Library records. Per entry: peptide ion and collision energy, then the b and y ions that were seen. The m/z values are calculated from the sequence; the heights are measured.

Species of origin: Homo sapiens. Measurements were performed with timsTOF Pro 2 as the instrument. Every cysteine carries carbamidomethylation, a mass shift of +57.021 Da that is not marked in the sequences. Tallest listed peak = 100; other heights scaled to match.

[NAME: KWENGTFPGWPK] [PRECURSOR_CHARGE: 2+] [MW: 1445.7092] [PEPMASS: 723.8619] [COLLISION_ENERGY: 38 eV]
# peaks
244.166 = 91 [y2+]; 444.224 = 87 [b3+]; 558.267 = 76 [b4+]; 584.319 = 94 [y5+]; 716.336 = 92 [b6+]; 832.435 = 100 [y7+]
863.405 = 65 [b7+]; 889.457 = 39 [y8+]; 1003.500 = 52 [y9+]; 1017.479 = 42 [b9+]; 1132.542 = 73 [y10+]; 1203.558 = 67 [b10+]
1300.611 = 46 [b11+]; 1318.621 = 25 [y11+]

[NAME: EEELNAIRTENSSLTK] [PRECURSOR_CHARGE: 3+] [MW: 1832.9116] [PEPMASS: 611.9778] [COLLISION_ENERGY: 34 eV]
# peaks
574.817 = 52 [y10++]; 610.336 = 69 [y11++]; 649.352 = 53 [y6+]; 667.357 = 100 [y12++]; 723.899 = 7 [y13++]; 788.420 = 7 [y14++]
852.942 = 43 [y15++]; 1299.618 = 23 [b11+]

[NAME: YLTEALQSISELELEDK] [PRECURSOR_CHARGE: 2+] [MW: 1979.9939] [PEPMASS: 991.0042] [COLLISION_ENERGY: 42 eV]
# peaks
262.140 = 93 [y2+]; 504.266 = 51 [y4+]; 507.245 = 100 [b4+]; 633.309 = 95 [y5+]; 691.366 = 93 [b6+]; 746.393 = 61 [y6+]
819.425 = 100 [b7+]; 875.436 = 29 [y7+]; 906.457 = 24 [b8+]; 962.468 = 65 [y8+]; 1075.552 = 63 [y9+]; 1162.584 = 85 [y10+]
1290.642 = 80 [y11+]; 1403.726 = 87 [y12+]; 1474.764 = 53 [y13+]; 1477.742 = 49 [b13+]

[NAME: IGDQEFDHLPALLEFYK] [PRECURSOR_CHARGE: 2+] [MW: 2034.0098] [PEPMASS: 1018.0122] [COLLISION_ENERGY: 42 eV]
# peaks
699.371 = 82 [y5+]; 883.492 = 100 [y7+]; 980.545 = 71 [y8+]; 1055.479 = 92 [b9+]; 1345.715 = 96 [y11+]; 1492.783 = 90 [y12+]

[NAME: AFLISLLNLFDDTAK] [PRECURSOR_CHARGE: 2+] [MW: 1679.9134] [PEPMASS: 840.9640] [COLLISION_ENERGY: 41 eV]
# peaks
219.113 = 100 [b2+]; 332.197 = 42 [b3+]; 532.313 = 80 [b5+]; 549.251 = 62 [y5+]; 645.397 = 65 [b6+]; 696.320 = 38 [y6+]
923.447 = 72 [y8+]; 1036.531 = 46 [y9+]; 1149.615 = 35 [y10+]; 1236.647 = 41 [y11+]

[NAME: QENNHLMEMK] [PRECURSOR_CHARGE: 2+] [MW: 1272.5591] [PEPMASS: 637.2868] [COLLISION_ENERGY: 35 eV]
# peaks
278.153 = 68 [y2+]; 372.151 = 86 [b3+]; 407.196 = 42 [y3+]; 538.236 = 96 [y4+]; 651.320 = 77 [y5+]; 736.337 = 28 [b6+]
788.379 = 83 [y6+]; 867.378 = 53 [b7+]; 902.422 = 12 [y7+]; 996.420 = 94 [b8+]; 1016.465 = 60 [y8+]; 1127.461 = 47 [b9+]
1145.508 = 100 [y9+]

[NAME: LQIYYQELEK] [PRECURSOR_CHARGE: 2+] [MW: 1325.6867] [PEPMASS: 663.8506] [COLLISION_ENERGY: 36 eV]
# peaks
355.234 = 50 [b3+]; 518.282 = 40 [y4+]; 646.341 = 100 [y5+]; 809.404 = 50 [y6+]; 809.419 = 44 [b6+]; 972.467 = 56 [y7+]
1085.551 = 79 [y8+]